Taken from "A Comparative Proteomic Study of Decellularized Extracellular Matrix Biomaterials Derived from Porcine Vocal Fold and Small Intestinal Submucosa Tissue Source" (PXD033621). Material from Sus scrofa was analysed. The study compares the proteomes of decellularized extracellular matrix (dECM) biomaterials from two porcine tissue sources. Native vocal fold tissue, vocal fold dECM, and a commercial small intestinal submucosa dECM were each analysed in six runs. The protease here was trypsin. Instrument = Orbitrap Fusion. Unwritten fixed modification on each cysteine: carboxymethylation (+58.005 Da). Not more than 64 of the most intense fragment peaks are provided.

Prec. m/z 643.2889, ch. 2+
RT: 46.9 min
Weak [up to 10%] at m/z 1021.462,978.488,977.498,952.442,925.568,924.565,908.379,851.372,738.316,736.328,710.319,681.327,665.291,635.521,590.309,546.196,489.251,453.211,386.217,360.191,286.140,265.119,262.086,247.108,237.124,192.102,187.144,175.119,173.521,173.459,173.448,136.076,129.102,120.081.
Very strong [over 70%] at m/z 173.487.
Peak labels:
175.119	y1 +R
453.211	y3 +YD
665.291	y5 +PD
736.328	y6 +A
908.379	y8 +GD
1021.462	y9 +L
265.119	b2 +YT
247.108	b2-H2O
360.191	b3-H2O
237.124	a2
286.140	internal-LGD
136.076	Y immonium
Leading candidate: YTLGDAPDYDR (0.99)
Modifications: none | Elemental formula: C56H80N14O21 | Error: +0.8 ppm | Bonds covered: 6 of 10 | Observed mass: 1284.563 Da | Order not fixed by the main ion series: Y1-T2, G4-D5, P7-D8, Y9-D10